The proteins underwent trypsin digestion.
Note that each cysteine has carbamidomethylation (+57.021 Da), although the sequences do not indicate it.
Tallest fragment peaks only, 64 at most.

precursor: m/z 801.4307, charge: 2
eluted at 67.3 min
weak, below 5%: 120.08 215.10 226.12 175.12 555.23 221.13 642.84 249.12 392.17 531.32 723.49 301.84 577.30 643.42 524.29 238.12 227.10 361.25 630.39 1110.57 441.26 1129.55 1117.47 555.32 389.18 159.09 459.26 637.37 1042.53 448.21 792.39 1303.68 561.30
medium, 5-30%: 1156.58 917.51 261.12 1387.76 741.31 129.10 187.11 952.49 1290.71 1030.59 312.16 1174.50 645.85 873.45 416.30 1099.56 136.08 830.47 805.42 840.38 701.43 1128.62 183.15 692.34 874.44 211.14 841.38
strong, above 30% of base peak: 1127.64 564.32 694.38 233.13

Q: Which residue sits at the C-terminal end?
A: R, that is, arginine.

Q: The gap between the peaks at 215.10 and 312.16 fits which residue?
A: The distance between the peaks is 97.06, which fits the residue mass of proline (P), 97.05.

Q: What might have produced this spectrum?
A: DVPYPLSEAVDKLR (0.99)

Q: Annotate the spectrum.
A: y1+ (175.12) | y3+ (416.30) | y4+ (531.32) | y5+ (630.39) | y6+ (701.43) | y7+ (830.47) | y8+ (917.51) | y8++ (459.26) | y9+ (1030.59) | y10+ (1127.64) | y10++ (564.32) | y11+ (1290.71) | y11++ (645.85) | y12+ (1387.76) | y12++ (694.38) | b2+ (215.10) | b3+ (312.16) | y10-H2O++ (555.32) | a2+ (187.11) | int. PL-CO (183.15) | int. PL (211.14) | int. PY-CO (233.13) | int. PY (261.12) | Imm-Y (136.08)
Likely interfering peptide: DSDKGFFLMIEGSR (2+), giving y4+ (448.21) | y5+ (561.30) | y6+ (692.34) | y7+ (805.42) | y8+ (952.49) | y9+ (1099.56) | y10+ (1156.58)